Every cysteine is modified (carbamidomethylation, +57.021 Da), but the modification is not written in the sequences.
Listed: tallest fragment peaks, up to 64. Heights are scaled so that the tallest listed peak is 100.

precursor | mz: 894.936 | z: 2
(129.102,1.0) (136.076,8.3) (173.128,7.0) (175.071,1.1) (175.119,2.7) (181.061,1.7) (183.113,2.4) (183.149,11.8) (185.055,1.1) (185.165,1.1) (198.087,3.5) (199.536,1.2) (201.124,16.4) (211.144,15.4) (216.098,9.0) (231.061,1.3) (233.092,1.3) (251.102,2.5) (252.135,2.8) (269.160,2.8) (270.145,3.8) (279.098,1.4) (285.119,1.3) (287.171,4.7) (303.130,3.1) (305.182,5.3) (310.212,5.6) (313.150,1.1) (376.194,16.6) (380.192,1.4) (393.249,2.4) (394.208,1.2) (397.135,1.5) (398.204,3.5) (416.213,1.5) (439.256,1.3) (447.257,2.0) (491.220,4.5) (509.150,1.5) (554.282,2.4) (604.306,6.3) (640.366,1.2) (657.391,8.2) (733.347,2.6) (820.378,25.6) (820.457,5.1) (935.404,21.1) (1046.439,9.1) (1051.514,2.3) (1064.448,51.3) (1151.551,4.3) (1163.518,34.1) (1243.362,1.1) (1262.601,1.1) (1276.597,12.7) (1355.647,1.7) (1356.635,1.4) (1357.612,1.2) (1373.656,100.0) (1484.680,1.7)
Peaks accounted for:
  1373.656 y12
  1064.448 y9
  1163.518 y10
  820.378 y7
  935.404 y8
  376.194 y3
  201.124 b2
  211.144 internal-PL
  1276.597 y11
  183.149 internal-PL-CO
  1046.439 y9-H2O
  216.098 internal-SQ
  173.128 a2
  604.306 y5
  310.212 internal-PLV
  491.220 y4
  270.145 b3-H2O
  398.204 b4-H2O
  198.087 internal-SQ-H2O
  303.130 internal-SSQ
  175.119 y1
  733.347 y6
  183.113 b2-H2O
  554.282 internal-PLVED
  1355.647 y12-H2O
  1484.680 y13-NH3
  416.213 b4
  1356.635 y12-NH3
  285.119 internal-SSQ-H2O
  439.256 internal-PLVE
  175.071 internal-SS
  313.150 internal-SQP
First choice: LSSQPLVEDSEIDNSR
P(correct): 99%
Backbone bonds with an ion: 12 of 15 | Organism: Schistosoma mansoni | Order not fixed by the main ion series: L1-S2, S3-Q4, N14-S15
Likely co-fragmented peptide: YDDDQTDDYPINSVK/2 at m/z 894.38, with b2 279.098, y4 447.257, b4 509.150, y6 657.391, y7 820.457, y10 1151.551

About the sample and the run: This sample is of Schistosoma mansoni origin. Experimental condition: material: esophageal fragment; time: adult, 45 days after mouse infection. Digestion was done with trypsin.